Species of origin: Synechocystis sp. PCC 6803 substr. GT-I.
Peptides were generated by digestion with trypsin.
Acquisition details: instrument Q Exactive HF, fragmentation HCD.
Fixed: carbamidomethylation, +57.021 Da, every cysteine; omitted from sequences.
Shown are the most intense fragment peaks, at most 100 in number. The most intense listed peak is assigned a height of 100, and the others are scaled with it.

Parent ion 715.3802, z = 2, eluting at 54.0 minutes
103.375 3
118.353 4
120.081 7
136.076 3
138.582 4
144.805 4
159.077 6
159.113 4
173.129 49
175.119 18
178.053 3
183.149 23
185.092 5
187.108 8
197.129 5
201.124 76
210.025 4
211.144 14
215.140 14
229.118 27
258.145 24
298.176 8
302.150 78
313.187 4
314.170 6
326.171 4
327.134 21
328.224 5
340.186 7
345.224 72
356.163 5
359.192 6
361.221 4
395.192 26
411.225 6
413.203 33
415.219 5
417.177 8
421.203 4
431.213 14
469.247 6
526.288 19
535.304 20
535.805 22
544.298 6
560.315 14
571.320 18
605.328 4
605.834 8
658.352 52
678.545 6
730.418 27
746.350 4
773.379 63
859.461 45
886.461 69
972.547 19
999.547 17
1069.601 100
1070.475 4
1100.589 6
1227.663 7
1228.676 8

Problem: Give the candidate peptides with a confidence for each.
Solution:
- DITTLLN(+0.98)SPEGLR, probability 99%

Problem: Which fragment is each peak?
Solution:
* 175.119 = y1
* 185.092 = internal-SP
* 197.129 = internal-IT-18
* 201.124 = a2
* 215.140 = internal-IT
* 229.118 = b2
* 328.224 = internal-TLL
* 345.224 = y3
* 413.203 = b4-18
* 431.213 = b4
* 526.288 = b5-18
* 544.298 = b5
* 571.320 = y5
* 658.352 = y6
* 773.379 = y7
* 886.461 = y8
* 999.547 = y9
* 1100.589 = y10

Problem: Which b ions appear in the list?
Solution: b2, b4 and b5.